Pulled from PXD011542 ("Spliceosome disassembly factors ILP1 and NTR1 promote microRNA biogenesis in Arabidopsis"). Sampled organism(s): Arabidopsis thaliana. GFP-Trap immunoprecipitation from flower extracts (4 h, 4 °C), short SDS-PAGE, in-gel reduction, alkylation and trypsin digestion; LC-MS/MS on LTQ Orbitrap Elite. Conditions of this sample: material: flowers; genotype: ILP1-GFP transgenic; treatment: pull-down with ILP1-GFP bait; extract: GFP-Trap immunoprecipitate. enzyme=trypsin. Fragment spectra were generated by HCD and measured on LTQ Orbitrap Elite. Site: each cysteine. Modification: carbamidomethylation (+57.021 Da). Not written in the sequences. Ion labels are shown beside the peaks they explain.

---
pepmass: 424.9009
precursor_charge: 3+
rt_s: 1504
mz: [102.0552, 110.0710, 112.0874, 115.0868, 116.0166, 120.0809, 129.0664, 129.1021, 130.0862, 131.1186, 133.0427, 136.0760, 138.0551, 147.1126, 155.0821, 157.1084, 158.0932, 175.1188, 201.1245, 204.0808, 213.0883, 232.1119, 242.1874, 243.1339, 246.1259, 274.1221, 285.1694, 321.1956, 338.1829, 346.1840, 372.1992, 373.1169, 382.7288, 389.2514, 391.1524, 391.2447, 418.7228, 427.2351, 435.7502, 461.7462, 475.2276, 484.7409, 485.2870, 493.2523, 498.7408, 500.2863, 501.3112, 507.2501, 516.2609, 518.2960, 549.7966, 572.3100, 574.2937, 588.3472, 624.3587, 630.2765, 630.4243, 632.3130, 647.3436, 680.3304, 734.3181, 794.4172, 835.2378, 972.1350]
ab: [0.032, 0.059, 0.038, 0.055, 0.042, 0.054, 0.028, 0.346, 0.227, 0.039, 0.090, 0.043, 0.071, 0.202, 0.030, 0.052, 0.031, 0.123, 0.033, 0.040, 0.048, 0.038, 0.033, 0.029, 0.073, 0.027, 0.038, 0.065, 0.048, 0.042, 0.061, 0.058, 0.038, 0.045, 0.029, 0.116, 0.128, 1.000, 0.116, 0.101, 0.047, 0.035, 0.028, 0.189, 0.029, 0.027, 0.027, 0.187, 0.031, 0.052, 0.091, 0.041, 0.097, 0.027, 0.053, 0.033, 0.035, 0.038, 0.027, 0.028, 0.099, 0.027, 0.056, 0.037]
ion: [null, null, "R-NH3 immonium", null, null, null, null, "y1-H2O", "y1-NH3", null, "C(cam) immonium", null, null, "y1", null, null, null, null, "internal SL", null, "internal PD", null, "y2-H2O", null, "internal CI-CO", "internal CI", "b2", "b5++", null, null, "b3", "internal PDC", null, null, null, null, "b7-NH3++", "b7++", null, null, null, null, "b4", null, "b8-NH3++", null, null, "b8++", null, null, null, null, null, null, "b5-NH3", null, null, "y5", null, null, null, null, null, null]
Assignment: RQSLRPDCIK (very high, 98%)
Chemical formula: C52H93N19O16S | Theoretical neutral mass: 1271.6768 Da | Precursor error: +3.2 ppm | Explained intensity: 55% | Bond coverage: 7 of 9 | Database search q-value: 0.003 | Measured neutral mass: 1271.681 Da | Order not shown by the fragments: R1-Q2, P6-D7